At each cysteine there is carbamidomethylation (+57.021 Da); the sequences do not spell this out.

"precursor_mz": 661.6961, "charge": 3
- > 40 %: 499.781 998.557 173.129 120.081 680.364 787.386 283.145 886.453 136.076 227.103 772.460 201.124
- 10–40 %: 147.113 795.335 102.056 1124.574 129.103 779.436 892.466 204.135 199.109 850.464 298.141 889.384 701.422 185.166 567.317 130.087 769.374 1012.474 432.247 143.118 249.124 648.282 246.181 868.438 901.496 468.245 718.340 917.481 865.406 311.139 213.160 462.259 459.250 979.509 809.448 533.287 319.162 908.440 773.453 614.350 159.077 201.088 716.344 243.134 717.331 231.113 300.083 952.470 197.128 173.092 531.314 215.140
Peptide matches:
1) TPSITSEAVVPEAGLVIDGK, 0.99
Molecular formula: C87H147N21O31
Monoisotopic mass: 1982.0572 Da
Mass error: +4.7 ppm
Explained intensity: 41%
Bonds covered: 13 of 19
Precursor neutral mass: 1982.066 Da
Order taken from the database: T1-P2, S3-E7, G14-L15
Annotated peaks: 147.113 -> y1; 204.135 -> y2; 319.162 -> y3; 432.247 -> y4; 531.314 -> y5; 701.422 -> y7; 772.460 -> y8; 901.496 -> y9; 998.557 -> y10; 499.781 -> y10++; 199.109 -> b2; 716.344 -> b7; 787.386 -> b8; 886.453 -> b9; 129.103 -> y1-H2O; 130.087 -> y1-NH3; 769.374 -> b8-H2O; 868.438 -> b9-H2O; 298.141 -> internal PEA; 468.245 -> internal PEAGL; 567.317 -> internal PEAGLV; 102.056 -> imm(E)

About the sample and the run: The specimen is from Homo sapiens. Sample details: material: colorectal tissue, microdissected cells (FFPE); clinical group: cancer. The digesting enzyme was trypsin. Fragmentation technique: HCD.